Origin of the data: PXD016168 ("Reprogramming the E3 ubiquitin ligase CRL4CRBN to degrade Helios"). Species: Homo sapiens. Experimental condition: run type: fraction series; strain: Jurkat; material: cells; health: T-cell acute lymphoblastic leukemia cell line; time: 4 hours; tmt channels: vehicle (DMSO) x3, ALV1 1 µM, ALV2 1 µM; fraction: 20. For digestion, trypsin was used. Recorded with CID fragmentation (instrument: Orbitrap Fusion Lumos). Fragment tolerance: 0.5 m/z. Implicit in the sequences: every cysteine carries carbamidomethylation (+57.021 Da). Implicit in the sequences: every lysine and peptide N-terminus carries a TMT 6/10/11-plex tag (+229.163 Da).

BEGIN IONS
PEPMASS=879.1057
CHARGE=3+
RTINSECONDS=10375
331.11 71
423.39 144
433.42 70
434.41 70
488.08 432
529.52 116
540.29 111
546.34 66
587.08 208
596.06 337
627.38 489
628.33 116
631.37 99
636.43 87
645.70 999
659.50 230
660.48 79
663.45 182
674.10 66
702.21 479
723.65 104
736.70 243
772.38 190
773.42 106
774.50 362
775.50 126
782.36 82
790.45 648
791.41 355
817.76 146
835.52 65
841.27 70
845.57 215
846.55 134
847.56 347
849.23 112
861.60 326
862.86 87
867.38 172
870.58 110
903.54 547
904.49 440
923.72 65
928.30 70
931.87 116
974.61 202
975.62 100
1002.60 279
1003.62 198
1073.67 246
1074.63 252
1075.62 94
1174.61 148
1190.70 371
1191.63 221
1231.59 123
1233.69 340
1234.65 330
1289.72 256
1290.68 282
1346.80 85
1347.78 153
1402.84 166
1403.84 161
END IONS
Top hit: SQTLDAETDVLCAVLYSNHNR
Est. probability: 99%
Other contenders: none close
PTMs: only the fixed ones; Share of listed intensity explained: 70%; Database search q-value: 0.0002; Taxon: Homo sapiens; Observed mass: 2634.295 Da
What each peak is: y4 (540.29); y5 (627.38); y6 (790.45); y7 (903.54); y8 (1002.60); y9 (1073.67); y10 (1233.69); y11 (1346.80); y11++ (674.10); y12++ (723.65); y16++ (931.87); b3 (546.34); b4 (659.50); b5 (774.50); b6 (845.57); b7 (974.61); b7++ (488.08); b9 (1190.70); b9++ (596.06); b10 (1289.72); b10++ (645.70); b11 (1402.84); b11++ (702.21); b12++ (782.36); b13++ (817.76); b14++ (867.38); b15++ (923.72); b20++ (1231.59); b10-H2O++ (636.43); y5 isotope (628.33); b4 isotope (660.48); b5 isotope (775.50); y6 isotope (791.41); b6 isotope (846.55); b7 isotope (975.62); y8 isotope (1003.62); b9 isotope (1191.63); y10 isotope (1234.65); b11 isotope (1403.84)